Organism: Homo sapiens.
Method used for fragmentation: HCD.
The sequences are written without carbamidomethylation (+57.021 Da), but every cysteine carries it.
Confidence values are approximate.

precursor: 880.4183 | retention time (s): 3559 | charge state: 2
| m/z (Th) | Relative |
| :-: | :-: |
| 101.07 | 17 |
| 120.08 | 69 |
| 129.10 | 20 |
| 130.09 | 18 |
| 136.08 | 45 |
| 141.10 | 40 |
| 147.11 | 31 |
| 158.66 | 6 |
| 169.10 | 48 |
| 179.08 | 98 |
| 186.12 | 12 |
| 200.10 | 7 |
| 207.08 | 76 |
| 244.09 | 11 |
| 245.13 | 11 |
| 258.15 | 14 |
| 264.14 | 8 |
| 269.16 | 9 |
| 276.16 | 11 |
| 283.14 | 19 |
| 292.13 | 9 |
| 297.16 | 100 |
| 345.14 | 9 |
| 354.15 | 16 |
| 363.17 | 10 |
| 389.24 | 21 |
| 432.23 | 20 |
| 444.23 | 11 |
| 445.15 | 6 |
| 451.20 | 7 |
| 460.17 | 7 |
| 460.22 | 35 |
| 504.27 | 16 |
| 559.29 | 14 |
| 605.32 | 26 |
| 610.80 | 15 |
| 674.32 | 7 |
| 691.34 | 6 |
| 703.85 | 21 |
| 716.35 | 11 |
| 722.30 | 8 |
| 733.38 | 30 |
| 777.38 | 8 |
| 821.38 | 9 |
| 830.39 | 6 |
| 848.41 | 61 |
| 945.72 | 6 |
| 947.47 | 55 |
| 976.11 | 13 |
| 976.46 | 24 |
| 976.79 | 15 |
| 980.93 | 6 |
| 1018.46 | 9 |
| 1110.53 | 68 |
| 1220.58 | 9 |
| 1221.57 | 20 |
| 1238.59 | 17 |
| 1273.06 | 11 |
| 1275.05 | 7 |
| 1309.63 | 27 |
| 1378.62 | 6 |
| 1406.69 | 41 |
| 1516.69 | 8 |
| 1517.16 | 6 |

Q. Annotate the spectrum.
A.
147.11 → y(1) +K
276.16 → y(2) +E
389.24 → y(3) +L
504.27 → y(4) +D
605.32 → y(5) +T
733.38 → y(6) +Q
848.41 → y(7) +D
947.47 → y(8) +V
1110.53 → y(9) +Y
1238.59 → y(10) +Q
1309.63 → y(11) +A
1406.69 → y(12) +P
703.85 → y(12)^2
777.38 → y(13)^2 +F
207.08 → b(1) +(+43.01)-Y
354.15 → b(2) +F
451.20 → b(3) +P
129.10 → y(1)-18
130.09 → y(1)-17
258.15 → y(2)-18
716.35 → y(6)-17
830.39 → y(7)-18
1220.58 → y(10)-18
1221.57 → y(10)-17
610.80 → y(10)-18^2
179.08 → a(1)
141.10 → internal PA-28
169.10 → internal PA
200.10 → internal AQ
244.09 → internal DQ
245.13 → internal FP
264.14 → internal QY-28
292.13 → internal QY
297.16 → internal PAQ
345.14 → internal DQT
363.17 → internal AQY
444.23 → internal FPAQ
460.17 → internal DQTD
460.22 → internal PAQY
559.29 → internal PAQYV
674.32 → internal PAQYVD
101.07 → Imm-Q
120.08 → Imm-F
136.08 → Imm-Y

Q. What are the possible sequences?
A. (+43.01)-YFPAQYVDQTDLEK, 99%

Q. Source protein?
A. Hydroxymethylglutaryl-CoA synthase, mitochondrial (HMGCS2, P54868), residues 62 to 75.

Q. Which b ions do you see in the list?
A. b1, b2 and b3.